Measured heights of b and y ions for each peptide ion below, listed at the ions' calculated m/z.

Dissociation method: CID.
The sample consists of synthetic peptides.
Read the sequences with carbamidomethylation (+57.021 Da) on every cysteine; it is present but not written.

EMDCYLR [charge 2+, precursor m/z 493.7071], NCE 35
175.12|73 [y1]
261.09|4 [b2]
288.20|91 [y2]
306.15|6 [y4(2+)]
363.67|59 [y5(2+)]
376.12|6 [b3]
429.19|2 [y6(2+)]
451.27|100 [y3]
611.30|29 [y4]
699.21|1 [b5]
726.32|41 [y5]
812.30|3 [b6]

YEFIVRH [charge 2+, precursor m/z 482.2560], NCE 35
156.08|18 [y1]
293.11|50 [b2]
312.18|12 [y2]
336.20|23 [y5(2+)]
400.72|4 [y6(2+)]
404.72|3 [b6(2+)]
411.25|38 [y3]
440.18|21 [b3]
524.33|29 [y4]
553.27|6 [b4]
652.33|2 [b5]
671.40|100 [y5]
800.44|4 [y6]
808.44|35 [b6]

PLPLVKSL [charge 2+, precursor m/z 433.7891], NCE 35
211.14|35 [b2]
219.13|2 [y2]
328.72|31 [y6(2+)]
347.23|1 [y3]
385.26|2 [y7(2+)]
421.28|1 [b4]
446.30|2 [y4]
520.35|2 [b5]
559.38|1 [y5]
648.44|3 [b6]
656.43|100 [y6]

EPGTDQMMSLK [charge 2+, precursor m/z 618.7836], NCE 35
260.20|47 [y2]
347.23|12 [y3]
478.27|8 [y4]
500.20|14 [b5]
505.74|49 [y9(2+)]
554.26|6 [y10(2+)]
609.31|100 [y5]
737.37|10 [y6]
759.30|12 [b7]
852.40|8 [y7]
977.37|55 [b9]
1010.46|24 [y9]
1090.45|27 [b10]
1107.52|6 [y10]

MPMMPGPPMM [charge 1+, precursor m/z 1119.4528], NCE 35
378.15|4 [y3]
475.20|49 [y4]
532.23|4 [y5]
588.23|2 [b5]
629.28|100 [y6]
645.26|3 [b6]
742.31|3 [b7]
760.32|15 [y7]
839.36|1 [b8]
891.36|1 [y8]
970.40|13 [b9]
988.41|4 [y9]

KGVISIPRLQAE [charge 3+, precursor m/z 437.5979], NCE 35
148.06|13 [y1]
219.10|15 [y2]
243.16|1 [b5(2+)]
299.70|7 [b6(2+)]
347.16|2 [y3]
348.23|16 [b7(2+)]
357.20|48 [y6(2+)]
398.28|2 [b4]
413.74|2 [y7(2+)]
426.28|9 [b8(2+)]
460.24|2 [y4]
482.82|4 [b9(2+)]
485.31|20 [b5]
546.85|100 [b10(2+)]
582.37|89 [b11(2+)]
591.85|2 [y11(2+)]
598.39|30 [b6]
616.34|4 [y5]
695.45|4 [b7]
713.39|33 [y6]

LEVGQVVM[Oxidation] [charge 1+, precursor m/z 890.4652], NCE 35
265.12|5 [y2]
342.20|9 [b3]
364.19|8 [y3]
399.22|4 [b4]
492.25|9 [y4]
527.28|19 [b5]
549.27|23 [y5]
626.35|100 [b6]
648.34|88 [y6]
725.42|89 [b7]
777.38|4 [y7]

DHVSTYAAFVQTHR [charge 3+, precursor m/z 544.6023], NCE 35
175.12|5 [y1]
207.12|2 [y3(2+)]
253.09|28 [b2]
271.15|3 [y4(2+)]
312.18|7 [y2]
320.68|8 [y5(2+)]
352.16|18 [b3]
387.67|5 [b7(2+)]
394.21|18 [y6(2+)]
413.23|21 [y3]
423.19|8 [b8(2+)]
429.73|10 [y7(2+)]
439.19|5 [b4]
465.25|7 [y8(2+)]
496.73|10 [b9(2+)]
597.31|8 [y10(2+)]
610.29|5 [b11(2+)]
640.35|77 [y5]
660.81|3 [b12(2+)]
690.36|100 [y12(2+)]
703.30|5 [b6]
729.34|8 [b13(2+)]
758.89|3 [y13(2+)]
774.34|11 [b7]
787.42|18 [y6]
845.38|31 [b8]
858.46|10 [y7]
929.50|2 [y8]
992.45|13 [b9]

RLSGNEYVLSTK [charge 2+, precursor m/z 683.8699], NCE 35
248.16|15 [y2]
270.19|2 [b2]
329.17|1 [b6(2+)]
335.19|38 [y3]
357.22|1 [b3]
410.70|8 [b7(2+)]
448.28|29 [y4]
460.24|11 [b8(2+)]
516.78|2 [b9(2+)]
528.29|5 [b5]
547.34|13 [y5]
560.29|2 [b10(2+)]
610.82|2 [b11(2+)]
657.33|41 [b6]
710.41|15 [y6]
820.39|50 [b7]
839.45|3 [y7]
919.46|100 [b8]
1010.52|6 [y9]
1032.55|96 [b9]
1097.55|4 [y10]
1119.58|40 [b10]
1210.63|7 [y11]
1220.63|27 [b11]

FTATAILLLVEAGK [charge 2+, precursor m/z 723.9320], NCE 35
249.12|2 [b2]
275.17|1 [y3]
320.16|2 [b3]
421.21|4 [b4]
492.25|9 [b5]
513.83|2 [y10(2+)]
564.36|1 [y11(2+)]
605.33|31 [b6]
616.37|46 [y6]
729.45|11 [y7]
831.50|100 [b8]
842.53|31 [y8]
955.62|29 [y9]
1026.66|12 [y10]
1127.70|8 [y11]
1198.74|12 [y12]

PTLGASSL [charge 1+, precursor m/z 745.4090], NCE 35
306.17|8 [y3]
312.19|11 [b3]
369.21|16 [b4]
377.20|16 [y4]
434.22|23 [y5]
440.25|81 [b5]
527.28|83 [b6]
547.31|100 [y6]
614.31|52 [b7]
648.36|15 [y7]